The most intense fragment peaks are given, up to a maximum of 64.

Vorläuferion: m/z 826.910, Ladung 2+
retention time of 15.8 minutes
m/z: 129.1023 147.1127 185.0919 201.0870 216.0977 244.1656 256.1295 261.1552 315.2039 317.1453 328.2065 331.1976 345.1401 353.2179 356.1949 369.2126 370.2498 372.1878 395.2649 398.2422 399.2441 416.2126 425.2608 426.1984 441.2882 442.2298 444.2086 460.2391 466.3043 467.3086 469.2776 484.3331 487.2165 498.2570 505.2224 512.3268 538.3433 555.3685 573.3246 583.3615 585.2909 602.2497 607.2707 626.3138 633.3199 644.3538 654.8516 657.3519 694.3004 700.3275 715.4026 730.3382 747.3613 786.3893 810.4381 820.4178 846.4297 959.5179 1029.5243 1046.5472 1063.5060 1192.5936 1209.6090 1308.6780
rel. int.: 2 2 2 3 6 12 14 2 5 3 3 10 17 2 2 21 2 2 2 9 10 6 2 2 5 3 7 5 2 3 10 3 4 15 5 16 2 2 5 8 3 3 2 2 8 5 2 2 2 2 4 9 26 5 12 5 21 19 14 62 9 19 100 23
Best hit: SGAEVYSLVNKDENK
Estimated probability: 0.99
Next best: n/a
Intensity explained: 62%
Observed mass: 1651.805 Da
Peaks accounted for:
1209.6090,y10
1046.5472,y9
747.3613,y6
1308.6780,y11
846.4297,y7
959.5179,y8
1192.5936,y10-NH3
345.1401,b4
1029.5243,y9-NH3
730.3382,y6-NH3
633.3199,y5
444.2086,b5
216.0977,b3
416.2126,a5
505.2224,y4
487.2165,y4-H2O
317.1453,a4
201.0870,internal AE
372.1878,y3-H2O
426.1984,b5-H2O
694.3004,b7
607.2707,b6
261.1552,y2
129.1023,y1-H2O
147.1127,y1

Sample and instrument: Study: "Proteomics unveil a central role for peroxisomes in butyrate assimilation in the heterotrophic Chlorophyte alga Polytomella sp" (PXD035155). The sample was taken from Polytomella sp. SAG 198.80. Sample conditions: strain: SAG 198.80; material: cells; medium: HBP medium with butyrate (1 gC/L); time: exponential growth phase. Protein digestion was performed with trypsin. Run on Q Exactive HF.